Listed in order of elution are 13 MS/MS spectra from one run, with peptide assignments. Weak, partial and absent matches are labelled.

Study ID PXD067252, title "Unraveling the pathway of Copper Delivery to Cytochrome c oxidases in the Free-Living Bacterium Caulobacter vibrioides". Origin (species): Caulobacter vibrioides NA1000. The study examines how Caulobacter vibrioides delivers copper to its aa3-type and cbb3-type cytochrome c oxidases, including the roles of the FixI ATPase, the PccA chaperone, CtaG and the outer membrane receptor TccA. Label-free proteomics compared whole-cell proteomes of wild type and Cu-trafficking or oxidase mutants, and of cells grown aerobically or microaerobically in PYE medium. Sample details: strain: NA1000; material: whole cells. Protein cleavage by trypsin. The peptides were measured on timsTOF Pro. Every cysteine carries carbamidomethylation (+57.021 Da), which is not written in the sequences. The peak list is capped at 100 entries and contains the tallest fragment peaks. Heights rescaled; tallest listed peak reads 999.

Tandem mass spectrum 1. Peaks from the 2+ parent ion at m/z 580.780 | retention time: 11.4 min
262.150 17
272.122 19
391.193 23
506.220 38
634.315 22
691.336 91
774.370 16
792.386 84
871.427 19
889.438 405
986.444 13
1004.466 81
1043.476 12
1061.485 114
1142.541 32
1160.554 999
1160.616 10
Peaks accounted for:
- 262.150: y2
- 391.193: y3
- 506.220: y4
- 634.315: y5
- 691.336: y6
- 792.386: y7
- 889.438: y8
- 1004.466: y9
- 1061.485: y10
- 272.122: b3
- 986.444: b10
- 774.370: y7-H2O
- 871.427: y8-H2O
- 1043.476: y10-H2O
- 1160.554: p
Likeliest peptide: VGDPTGKDESR (prob. 99%)

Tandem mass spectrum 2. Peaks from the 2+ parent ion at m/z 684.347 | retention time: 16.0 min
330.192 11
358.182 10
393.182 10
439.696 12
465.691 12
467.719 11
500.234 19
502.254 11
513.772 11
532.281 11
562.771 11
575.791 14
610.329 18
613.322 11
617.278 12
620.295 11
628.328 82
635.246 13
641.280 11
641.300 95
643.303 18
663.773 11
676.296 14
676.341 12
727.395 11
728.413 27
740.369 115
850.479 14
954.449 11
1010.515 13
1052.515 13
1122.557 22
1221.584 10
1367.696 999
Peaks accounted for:
- 628.328: y6
- 727.395: y7
- 1010.515: y10
- 358.182: b4
- 641.300: b7
- 740.369: b8
- 1221.584: b13
- 502.254: b11-H2O(2+)
- 1367.696: p
Likeliest peptide: GSGRPADVPPSEAK (prob. 90%)

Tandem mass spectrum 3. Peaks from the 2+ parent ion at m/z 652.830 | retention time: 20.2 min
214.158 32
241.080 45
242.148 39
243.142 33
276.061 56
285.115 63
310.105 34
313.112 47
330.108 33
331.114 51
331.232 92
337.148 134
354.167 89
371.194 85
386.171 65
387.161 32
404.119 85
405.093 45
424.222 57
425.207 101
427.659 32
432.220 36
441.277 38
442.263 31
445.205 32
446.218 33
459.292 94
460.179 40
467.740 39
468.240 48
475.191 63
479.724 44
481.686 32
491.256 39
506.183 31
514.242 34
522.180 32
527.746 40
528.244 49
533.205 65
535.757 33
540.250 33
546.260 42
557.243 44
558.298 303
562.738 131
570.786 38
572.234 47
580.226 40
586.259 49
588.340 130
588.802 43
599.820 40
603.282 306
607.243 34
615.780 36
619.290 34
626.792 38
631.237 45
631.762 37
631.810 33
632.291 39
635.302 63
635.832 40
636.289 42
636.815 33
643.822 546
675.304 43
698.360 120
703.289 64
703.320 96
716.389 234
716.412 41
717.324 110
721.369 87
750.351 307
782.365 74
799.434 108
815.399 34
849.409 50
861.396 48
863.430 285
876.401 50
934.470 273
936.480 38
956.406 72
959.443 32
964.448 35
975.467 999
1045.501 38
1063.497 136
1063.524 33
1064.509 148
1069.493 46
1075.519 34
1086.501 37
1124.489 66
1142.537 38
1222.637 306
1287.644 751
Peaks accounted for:
- 331.232: y3
- 459.292: y4
- 588.340: y5
- 716.389: y6
- 863.430: y7
- 432.220: y7(2+)
- 934.470: y8
- 467.740: y8(2+)
- 1063.497: y9
- 588.802: y10(2+)
- 242.148: b2
- 371.194: b3
- 717.324: b6
- 442.263: y4-NH3
- 799.434: y7-CH4SO
- 1045.501: y9-H2O
- 354.167: b3-NH3
- 424.222: b4-H2O
- 425.207: b4-NH3
- 572.234: b5-NH3
- 782.365: b7-CH4SO
- 956.406: b8-H2O
- 1069.493: b9-H2O
- 214.158: a2
- 643.822: p-H2O(2+)
- 533.205: M[Oxidation]QEQ internal
- 1064.509: y9 13C
Likeliest peptide: QLEAM[Oxidation]QEQIAK (prob. 99%)
Probably mixed in: GGSEPQFGAANDR, 2+, precursor 653.29. Ions: y5 546.260, y6 603.282, y7 750.351, y9 975.467

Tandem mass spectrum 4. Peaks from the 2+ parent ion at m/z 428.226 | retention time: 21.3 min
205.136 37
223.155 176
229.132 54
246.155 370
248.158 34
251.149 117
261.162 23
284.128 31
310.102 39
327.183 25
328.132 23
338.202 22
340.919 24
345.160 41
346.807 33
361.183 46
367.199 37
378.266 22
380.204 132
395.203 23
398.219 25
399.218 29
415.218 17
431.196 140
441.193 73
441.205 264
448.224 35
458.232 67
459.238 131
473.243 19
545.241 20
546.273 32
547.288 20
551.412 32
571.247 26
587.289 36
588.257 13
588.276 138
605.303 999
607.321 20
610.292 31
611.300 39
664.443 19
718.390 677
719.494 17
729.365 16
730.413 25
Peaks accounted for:
- 246.155: y2
- 361.183: y3
- 458.232: y4
- 605.303: y5
- 718.390: y6
- 251.149: b2
- 398.219: b3
- 610.292: b5
- 229.132: y2-NH3
- 441.205: y4-NH3
- 587.289: y5-H2O
- 588.276: y5-NH3
- 380.204: b3-H2O
- 223.155: a2
Likeliest peptide: HIFPDAR (prob. 99%)

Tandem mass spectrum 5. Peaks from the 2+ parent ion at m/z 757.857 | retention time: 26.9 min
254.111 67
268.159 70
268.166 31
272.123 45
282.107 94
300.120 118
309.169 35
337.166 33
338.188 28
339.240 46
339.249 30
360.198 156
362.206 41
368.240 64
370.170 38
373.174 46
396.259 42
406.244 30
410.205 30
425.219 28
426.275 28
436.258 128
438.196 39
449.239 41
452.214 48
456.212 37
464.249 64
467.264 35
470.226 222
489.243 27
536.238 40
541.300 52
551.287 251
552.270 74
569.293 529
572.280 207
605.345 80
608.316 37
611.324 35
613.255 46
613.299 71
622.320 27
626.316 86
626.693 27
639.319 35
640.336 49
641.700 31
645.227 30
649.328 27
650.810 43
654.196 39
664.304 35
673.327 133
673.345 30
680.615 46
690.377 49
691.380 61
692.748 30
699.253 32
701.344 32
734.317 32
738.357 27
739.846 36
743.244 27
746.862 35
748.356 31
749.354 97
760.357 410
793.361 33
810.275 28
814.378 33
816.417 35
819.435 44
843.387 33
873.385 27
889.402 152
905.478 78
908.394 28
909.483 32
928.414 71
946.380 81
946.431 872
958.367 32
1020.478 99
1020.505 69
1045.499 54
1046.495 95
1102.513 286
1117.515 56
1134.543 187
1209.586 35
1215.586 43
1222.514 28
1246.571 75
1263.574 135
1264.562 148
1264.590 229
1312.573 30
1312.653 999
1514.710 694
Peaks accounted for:
- 360.198: y4
- 572.280: y6
- 673.327: y7
- 760.357: y8
- 889.402: y9
- 946.431: y10
- 1045.499: y11
- 1102.513: y12
- 1312.653: y14
- 300.120: b3
- 470.226: b5
- 569.293: b6
- 626.316: b7
- 928.414: y10-H2O
- 282.107: b3-H2O
- 452.214: b5-H2O
- 551.287: b6-H2O
- 272.123: a3
- 541.300: a6
- 1514.710: p
- 268.166: PLG internal
- 373.174: VGES internal
Likeliest peptide: DSPLGVGESTPDGAGR (prob. 99%)

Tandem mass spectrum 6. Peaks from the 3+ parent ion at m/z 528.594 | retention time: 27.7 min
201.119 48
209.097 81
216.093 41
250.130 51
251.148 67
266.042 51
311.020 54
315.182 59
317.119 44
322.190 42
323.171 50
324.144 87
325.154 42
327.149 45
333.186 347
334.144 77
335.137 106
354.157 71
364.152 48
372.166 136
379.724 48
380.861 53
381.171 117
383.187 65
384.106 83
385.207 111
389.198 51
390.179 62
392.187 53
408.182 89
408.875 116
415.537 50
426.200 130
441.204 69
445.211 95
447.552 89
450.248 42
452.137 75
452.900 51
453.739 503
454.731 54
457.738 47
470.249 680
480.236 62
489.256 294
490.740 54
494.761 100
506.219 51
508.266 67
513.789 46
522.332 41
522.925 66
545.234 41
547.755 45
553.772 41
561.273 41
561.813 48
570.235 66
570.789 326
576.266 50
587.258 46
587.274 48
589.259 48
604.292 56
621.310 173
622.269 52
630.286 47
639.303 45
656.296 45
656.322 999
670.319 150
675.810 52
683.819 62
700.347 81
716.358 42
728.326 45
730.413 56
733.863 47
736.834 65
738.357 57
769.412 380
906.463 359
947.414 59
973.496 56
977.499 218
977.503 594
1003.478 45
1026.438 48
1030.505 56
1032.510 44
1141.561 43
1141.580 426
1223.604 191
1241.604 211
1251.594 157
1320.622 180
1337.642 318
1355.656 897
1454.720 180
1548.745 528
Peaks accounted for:
- 333.186: y3
- 470.249: y4
- 656.322: y5
- 769.412: y6
- 385.207: y6(2+)
- 906.463: y7
- 453.739: y7(2+)
- 977.503: y8
- 489.256: y8(2+)
- 570.789: y9(2+)
- 1241.604: y10
- 621.310: y10(2+)
- 1355.656: y11
- 1454.720: y12
- 408.182: b7(2+)
- 1251.594: b10
- 315.182: y3-H2O
- 639.303: y5-NH3
- 1223.604: y10-H2O
- 1337.642: y11-H2O
- 325.154: b3-H2O
- 426.200: b4-H2O
- 589.259: b5-H2O
- 522.925: p-NH3(3+)
- 251.148: HL internal
- 324.144: WH internal
- 372.166: YAH internal
- 508.266: AHLW internal
Likeliest peptide: EVNTYAHLWHASR (prob. 99%)

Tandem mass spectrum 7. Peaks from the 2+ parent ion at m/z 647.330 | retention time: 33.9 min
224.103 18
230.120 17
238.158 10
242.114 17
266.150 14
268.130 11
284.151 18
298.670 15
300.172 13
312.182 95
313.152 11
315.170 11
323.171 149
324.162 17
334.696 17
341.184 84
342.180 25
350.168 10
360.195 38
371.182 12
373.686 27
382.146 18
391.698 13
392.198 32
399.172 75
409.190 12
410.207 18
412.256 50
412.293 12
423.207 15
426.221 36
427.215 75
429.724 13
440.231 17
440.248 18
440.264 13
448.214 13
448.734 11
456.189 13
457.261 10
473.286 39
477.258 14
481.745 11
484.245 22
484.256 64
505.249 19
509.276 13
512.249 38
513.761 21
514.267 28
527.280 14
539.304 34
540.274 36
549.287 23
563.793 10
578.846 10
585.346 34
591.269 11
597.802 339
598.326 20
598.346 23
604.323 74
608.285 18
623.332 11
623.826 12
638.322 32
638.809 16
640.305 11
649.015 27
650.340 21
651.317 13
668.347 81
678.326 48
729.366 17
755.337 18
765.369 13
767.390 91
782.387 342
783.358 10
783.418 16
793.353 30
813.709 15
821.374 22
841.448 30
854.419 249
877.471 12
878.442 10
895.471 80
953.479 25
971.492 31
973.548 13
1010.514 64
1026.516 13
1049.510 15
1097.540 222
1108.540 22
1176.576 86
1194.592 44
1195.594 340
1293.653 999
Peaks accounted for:
- 360.195: y3
- 473.286: y4
- 604.323: y5
- 767.390: y6
- 854.419: y7
- 953.479: y8
- 1010.514: y9
- 1097.540: y10
- 1194.592: y11
- 597.802: y11(2+)
- 341.184: b4
- 440.248: b5
- 527.280: b6
- 821.374: b8
- 540.274: y10-H2O(2+)
- 1176.576: y11-H2O
- 266.150: b3-H2O
- 323.171: b4-H2O
- 509.276: b6-H2O
- 412.256: a5
- 638.322: p-H2O(2+)
- 638.809: p-NH3(2+)
- 1293.653: p
- 224.103: PSG-H2O internal
- 242.114: PSG internal
- 350.168: VSY internal
- 382.146: SYM internal
Likeliest peptide: VPSGVSYMLANR (prob. 90%)
Probably mixed in: RVDNLMIELDGTPNKAR, 3+, precursor 648.01. Ions: y5 585.346, b5 598.326, b6 729.366, b8 971.492

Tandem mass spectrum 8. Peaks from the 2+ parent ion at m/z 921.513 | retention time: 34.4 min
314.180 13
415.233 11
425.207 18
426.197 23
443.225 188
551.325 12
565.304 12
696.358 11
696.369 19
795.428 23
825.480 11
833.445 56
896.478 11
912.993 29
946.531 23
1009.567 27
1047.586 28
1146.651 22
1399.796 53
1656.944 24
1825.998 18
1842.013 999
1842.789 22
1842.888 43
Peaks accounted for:
- 551.325: y4
- 833.445: y7
- 946.531: y8
- 1047.586: y9
- 1146.651: y10
- 1399.796: y13
- 1656.944: y15
- 314.180: b3
- 443.225: b4
- 696.369: b7
- 795.428: b8
- 896.478: b9
- 1009.567: b10
- 425.207: b4-H2O
- 426.197: b4-NH3
- 415.233: a4
- 912.993: p-NH3(2+)
- 1842.013: p
Likeliest peptide: NAKEPGVVTLPQGLQYK (prob. 99%)

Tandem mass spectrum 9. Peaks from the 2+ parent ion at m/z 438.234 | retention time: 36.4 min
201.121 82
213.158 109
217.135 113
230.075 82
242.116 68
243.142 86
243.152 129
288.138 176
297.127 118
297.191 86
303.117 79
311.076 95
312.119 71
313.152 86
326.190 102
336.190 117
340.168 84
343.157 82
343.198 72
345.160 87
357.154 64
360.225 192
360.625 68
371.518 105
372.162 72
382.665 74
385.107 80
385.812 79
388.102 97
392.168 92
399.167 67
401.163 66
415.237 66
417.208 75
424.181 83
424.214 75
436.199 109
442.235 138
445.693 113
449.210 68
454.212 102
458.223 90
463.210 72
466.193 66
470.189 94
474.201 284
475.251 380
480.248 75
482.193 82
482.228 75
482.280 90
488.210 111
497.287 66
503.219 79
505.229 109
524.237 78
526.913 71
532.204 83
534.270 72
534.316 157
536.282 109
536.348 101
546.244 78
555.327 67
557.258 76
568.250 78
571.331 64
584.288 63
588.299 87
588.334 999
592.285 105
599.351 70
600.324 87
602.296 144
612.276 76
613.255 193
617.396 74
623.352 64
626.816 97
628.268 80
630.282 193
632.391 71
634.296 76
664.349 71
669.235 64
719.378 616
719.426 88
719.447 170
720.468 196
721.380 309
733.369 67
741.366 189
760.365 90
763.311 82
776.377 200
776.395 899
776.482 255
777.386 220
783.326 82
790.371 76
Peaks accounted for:
- 475.251: y5
- 588.334: y6
- 288.138: b2
- 630.282: b6
- 343.198: y3-H2O
- 458.223: y5-NH3
- 336.190: y7-H2O(2+)
- 612.276: b6-H2O
- 602.296: a6
Likeliest peptide: WTLGGDVK (prob. 80%)

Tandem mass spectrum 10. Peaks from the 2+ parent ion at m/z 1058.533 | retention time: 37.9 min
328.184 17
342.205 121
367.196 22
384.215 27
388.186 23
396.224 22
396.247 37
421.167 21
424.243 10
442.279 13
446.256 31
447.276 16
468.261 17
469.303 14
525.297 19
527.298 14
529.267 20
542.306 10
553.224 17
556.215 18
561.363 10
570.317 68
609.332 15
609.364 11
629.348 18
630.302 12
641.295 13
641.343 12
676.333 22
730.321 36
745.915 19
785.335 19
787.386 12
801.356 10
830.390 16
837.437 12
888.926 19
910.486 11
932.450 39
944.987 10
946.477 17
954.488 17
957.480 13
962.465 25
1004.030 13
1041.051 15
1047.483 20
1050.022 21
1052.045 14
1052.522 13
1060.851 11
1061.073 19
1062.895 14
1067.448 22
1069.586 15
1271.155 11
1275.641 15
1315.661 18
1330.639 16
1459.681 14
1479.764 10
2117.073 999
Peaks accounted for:
- 446.256: y4
- 609.332: y5
- 932.450: y8
- 1047.483: y9
- 342.205: b3
- 570.317: b5
- 1069.586: b10
- 1050.022: p-NH3(2+)
Likeliest peptide: IDLVESEGILDADHYGLEK (prob. 90%)

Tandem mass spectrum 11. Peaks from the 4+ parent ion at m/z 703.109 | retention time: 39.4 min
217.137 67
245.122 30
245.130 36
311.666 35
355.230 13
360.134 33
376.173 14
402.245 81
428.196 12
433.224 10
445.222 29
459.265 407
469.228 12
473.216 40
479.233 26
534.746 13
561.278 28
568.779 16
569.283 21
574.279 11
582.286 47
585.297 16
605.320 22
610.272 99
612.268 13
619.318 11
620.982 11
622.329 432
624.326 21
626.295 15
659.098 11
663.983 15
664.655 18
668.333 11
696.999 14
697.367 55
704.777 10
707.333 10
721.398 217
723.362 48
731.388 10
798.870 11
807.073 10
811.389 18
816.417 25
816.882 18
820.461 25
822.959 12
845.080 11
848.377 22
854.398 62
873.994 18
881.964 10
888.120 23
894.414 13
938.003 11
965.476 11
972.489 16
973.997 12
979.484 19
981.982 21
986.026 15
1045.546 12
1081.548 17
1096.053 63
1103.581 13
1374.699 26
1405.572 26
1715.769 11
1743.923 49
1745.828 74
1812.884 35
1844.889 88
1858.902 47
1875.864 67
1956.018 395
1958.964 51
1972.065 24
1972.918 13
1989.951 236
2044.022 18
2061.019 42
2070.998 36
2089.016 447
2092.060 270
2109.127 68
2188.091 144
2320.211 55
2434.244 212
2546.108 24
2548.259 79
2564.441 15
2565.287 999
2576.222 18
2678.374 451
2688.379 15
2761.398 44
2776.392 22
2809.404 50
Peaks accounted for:
- 402.245: y4
- 459.265: y5
- 622.329: y6
- 311.666: y6(2+)
- 721.398: y7
- 820.461: y8
- 1743.923: y16
- 1956.018: y18
- 1103.581: y20(2+)
- 2320.211: y21
- 2434.244: y22
- 2565.287: y23
- 2678.374: y24
- 245.130: b2
- 376.173: b3
- 854.398: b7
- 626.295: b16(3+)
- 1989.951: b17
- 663.983: b17(3+)
- 2089.016: b18
- 696.999: b18(3+)
- 2188.091: b19
- 2548.259: y23-NH3
- 574.279: b10-H2O(2+)
- 610.272: b11-NH3(2+)
- 1972.918: b17-NH3
- 2070.998: b18-H2O
- 217.137: a2
- 2061.019: a18
- 2809.404: p
- 360.134: MNN internal
- 469.228: PEEL internal
- 473.216: LMNN internal
- 479.233: NNLH internal
- 668.333: PDVAER internal
Likeliest peptide: MLMNNLHPDVAERPEELVVYGGIGR (prob. 99%)

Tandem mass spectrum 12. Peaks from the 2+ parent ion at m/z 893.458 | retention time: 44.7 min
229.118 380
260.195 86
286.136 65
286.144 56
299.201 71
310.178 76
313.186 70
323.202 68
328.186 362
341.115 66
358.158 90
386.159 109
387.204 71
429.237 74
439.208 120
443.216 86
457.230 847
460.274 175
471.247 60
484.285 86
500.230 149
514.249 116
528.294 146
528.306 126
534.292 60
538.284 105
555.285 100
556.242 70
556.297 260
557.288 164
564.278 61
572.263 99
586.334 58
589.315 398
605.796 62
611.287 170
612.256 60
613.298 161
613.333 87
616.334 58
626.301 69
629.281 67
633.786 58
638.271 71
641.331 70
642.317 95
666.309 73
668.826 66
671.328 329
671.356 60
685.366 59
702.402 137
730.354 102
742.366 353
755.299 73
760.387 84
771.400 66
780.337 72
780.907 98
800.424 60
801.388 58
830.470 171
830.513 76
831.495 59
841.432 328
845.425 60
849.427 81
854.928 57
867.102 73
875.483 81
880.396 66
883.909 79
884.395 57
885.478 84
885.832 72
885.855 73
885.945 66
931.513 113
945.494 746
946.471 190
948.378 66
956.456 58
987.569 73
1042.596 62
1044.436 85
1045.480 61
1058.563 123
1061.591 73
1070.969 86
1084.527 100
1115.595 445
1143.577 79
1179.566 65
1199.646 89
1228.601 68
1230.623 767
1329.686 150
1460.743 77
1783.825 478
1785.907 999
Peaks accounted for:
- 260.195: y2
- 460.274: y4
- 589.315: y5
- 702.402: y6
- 830.470: y7
- 945.494: y8
- 1058.563: y9
- 1115.595: y10
- 1230.623: y11
- 1329.686: y12
- 229.118: b2
- 328.186: b3
- 457.230: b4
- 556.297: b5
- 671.328: b6
- 841.432: b8
- 956.456: b9
- 1084.527: b10
- 685.366: y6-NH3
- 310.178: b3-H2O
- 538.284: b5-H2O
- 429.237: a4
- 528.306: a5
- 1785.907: p
- 358.158: EVE internal
- 443.216: VEVD internal
Likeliest peptide: VEVEVDGLDQLEEALK (prob. 99%)

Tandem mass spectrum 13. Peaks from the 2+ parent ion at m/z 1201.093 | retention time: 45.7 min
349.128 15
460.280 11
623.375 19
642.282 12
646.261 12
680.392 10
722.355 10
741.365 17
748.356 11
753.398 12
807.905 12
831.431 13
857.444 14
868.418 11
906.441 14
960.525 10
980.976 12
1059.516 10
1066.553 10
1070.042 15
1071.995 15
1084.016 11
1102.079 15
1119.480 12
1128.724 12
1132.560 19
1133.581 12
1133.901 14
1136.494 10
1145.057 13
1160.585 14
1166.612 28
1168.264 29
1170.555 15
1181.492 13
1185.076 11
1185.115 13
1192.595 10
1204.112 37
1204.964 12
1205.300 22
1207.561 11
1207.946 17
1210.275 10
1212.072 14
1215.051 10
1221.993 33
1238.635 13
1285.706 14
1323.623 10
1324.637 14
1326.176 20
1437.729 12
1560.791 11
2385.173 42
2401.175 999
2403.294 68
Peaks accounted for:
- 460.280: y4
- 741.365: b7
- 1066.553: y20-H2O(2+)
- 642.282: b12-H2O(2+)
- 1192.595: p-NH3(2+)
- 2401.175: p
Likeliest peptide: NHGYVAVCTDPSDLAEVLEALK (prob. 60%)